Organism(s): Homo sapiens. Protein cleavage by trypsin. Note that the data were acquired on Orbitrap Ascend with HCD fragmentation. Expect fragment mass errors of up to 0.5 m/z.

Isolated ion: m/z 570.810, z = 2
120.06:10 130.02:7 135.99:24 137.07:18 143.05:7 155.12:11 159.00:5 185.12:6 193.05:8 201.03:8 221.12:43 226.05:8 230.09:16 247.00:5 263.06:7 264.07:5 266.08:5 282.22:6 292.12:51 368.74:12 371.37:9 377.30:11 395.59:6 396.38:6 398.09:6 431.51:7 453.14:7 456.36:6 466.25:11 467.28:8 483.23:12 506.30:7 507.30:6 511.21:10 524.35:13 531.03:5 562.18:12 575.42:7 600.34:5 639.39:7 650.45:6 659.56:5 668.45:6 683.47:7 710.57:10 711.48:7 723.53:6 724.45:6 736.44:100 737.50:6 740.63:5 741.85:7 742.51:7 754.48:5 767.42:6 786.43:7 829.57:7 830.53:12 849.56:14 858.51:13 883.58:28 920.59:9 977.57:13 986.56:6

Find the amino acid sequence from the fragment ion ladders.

For the precursor at m/z 570.810 in charge state 2+, the neutral mass is 1139.605 Da.

With water plus a proton (19.018) as the starting point, the y ladder from the C-terminus reads:
y ion 155.12: +136.10 = an unread stretch
y ion 226.05: +70.93 = A
y ion 524.35: +298.30 = an unread stretch
y ion 639.39: +115.04 = D
y ion 736.44: +97.05 = P
y ion 849.56: +113.12 = L/I
y ion 920.59: +71.03 = A
y ion 977.57: +56.98 = G
From the final y ion to the full peptide (MH+): 163.04 = Y

b ions: N-terminus first, starting mass one proton (1.007):
b2 221.12: +220.11 = a gap that fits G + Y (order open)
b3 292.12: +71.00 = A
b ion 986.56: +694.44 = an unread stretch
Step from the final b ion to the whole peptide (MH+ - H2O): 136.04 = an unread stretch

These steps get as far as YGALPD<298.30>A<136.10>, leaving the gaps open. I and L are not distinguished.

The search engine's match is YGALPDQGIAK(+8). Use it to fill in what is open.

298.30 Da is QGI, whose residues add up to 298.164.
136.10 Da is K(+8), whose residues add up to 136.109.
Its calculated mass is 1139.607 Da, and the precursor gives 1139.605.

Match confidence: 0.99
Annotation: 155.12 -> y1; 226.05 -> y2; 524.35 -> y5; 639.39 -> y6; 736.44 -> y7; 368.74 -> y7^2+; 849.56 -> y8; 920.59 -> y9; 977.57 -> y10; 221.12 -> b2; 292.12 -> b3; 986.56 -> b10; 506.30 -> y5-18; 193.05 -> a2; 377.30 -> a4; 737.50 -> y7 M+1